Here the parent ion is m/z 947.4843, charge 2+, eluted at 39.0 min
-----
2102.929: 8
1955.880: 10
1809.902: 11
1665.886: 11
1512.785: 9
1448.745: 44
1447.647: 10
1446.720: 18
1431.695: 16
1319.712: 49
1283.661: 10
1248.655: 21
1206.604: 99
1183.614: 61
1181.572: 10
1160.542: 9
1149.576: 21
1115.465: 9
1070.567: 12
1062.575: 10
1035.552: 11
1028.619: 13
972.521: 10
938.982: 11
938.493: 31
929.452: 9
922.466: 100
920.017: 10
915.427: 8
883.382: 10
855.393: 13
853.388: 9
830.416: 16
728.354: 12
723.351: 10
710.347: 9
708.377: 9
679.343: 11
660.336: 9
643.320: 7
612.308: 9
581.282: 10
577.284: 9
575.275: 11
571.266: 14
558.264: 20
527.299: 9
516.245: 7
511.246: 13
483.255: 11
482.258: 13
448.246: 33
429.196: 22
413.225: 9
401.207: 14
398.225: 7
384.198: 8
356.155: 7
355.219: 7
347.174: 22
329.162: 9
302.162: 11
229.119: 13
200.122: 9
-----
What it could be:
#1 QAFVELGNLPTFEGPFK: confident, 99%
Modified residues: none
Calculated monoisotopic mass: 1892.9672 Da
Mass error: -7.0 ppm
Backbone bonds with an ion: 9 of 16
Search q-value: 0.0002
Residues whose order the peaks leave open: Q1-F3, P10-F12, G14-K17
Identified fragments:
229.119,VE internal
329.162,b3-H2O
347.174,b3
429.196,b4-NH3
448.246,y4
558.264,b5-NH3
575.275,b5
577.284,y5
660.336,y12^2+
728.354,b7-NH3
922.466,y8
938.493,precursor-H2O^2+
938.982,precursor-NH3^2+
972.521,b9
1035.552,y9
1149.576,y10
1206.604,y11
1319.712,y12
1431.695,y13-NH3
1446.720,b13
1448.745,y13

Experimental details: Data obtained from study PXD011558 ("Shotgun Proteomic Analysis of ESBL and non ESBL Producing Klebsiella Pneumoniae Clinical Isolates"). Species: Klebsiella pneumoniae subsp. pneumoniae KP5-1. The digestion used trypsin. Data were collected on TripleTOF 5600.